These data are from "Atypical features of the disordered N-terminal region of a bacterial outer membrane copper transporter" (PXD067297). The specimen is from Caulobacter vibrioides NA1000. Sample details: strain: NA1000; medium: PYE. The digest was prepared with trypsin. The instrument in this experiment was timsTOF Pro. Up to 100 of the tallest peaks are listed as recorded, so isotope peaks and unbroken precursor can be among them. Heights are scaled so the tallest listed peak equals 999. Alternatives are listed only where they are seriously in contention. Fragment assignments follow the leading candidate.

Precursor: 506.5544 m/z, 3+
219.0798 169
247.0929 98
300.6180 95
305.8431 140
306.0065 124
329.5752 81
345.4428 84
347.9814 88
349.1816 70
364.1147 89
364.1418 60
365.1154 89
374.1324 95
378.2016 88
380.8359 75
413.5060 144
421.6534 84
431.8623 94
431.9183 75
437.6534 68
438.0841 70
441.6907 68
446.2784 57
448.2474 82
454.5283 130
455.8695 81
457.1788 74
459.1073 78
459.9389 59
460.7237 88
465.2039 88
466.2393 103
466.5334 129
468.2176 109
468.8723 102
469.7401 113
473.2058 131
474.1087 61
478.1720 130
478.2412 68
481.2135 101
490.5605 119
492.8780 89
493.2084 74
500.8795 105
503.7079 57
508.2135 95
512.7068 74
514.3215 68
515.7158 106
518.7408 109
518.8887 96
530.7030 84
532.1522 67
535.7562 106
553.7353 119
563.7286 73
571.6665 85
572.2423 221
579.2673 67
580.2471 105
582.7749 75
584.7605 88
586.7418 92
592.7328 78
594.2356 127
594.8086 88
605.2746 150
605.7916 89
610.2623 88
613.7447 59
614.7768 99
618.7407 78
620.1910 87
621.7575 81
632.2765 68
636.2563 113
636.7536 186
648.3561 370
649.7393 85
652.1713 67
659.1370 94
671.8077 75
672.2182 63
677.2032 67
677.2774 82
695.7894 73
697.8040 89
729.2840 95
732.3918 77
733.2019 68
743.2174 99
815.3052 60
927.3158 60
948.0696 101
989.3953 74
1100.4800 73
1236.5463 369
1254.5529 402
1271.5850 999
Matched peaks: none
Candidates, best first: unidentified